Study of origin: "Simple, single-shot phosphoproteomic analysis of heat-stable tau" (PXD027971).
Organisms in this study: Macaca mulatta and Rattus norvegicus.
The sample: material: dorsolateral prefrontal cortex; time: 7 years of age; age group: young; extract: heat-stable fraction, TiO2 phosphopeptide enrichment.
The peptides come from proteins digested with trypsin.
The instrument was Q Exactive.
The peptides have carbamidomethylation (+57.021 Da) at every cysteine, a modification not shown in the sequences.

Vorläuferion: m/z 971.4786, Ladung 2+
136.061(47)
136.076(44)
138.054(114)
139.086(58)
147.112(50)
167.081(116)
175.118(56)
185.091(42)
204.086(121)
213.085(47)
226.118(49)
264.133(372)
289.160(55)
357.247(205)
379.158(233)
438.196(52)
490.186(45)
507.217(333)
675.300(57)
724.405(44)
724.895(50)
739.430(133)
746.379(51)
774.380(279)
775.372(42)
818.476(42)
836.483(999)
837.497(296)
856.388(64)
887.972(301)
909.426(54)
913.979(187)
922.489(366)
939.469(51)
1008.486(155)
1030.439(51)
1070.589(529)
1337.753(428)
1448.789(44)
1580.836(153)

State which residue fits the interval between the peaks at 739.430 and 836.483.
The gap amounts to 97.053; the matching residue is proline (P) at residue mass 97.053.

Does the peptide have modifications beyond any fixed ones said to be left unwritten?
Yes. Modification entry: phosphorylation on S1.

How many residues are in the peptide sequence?
It contains 18 residues.

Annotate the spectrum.
836.483  y8+
1070.589  y10+
1337.753  y13+
264.133  b3-H3PO4+
922.489  p-H3PO4++
507.217  b5-H3PO4+
887.972  y17++
774.380  b8-H3PO4+
379.158  b4-H3PO4+
357.247  y3+
1008.486  b10-H3PO4+
1580.836  y15+
739.430  y7+
167.081  b2-H3PO4+
675.300  b7-H3PO4+
438.196  int PPDQ
724.895  y14-NH3++
147.112  y1+
226.118  int QP
213.085  int PD
1448.789  y14-NH3+
724.405  y14-H2O++
185.091  int PS
818.476  y8-H2O+

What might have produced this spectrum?
S(+79.97)PPDQPAVPHPPPSTPIK [almost certain, 99%]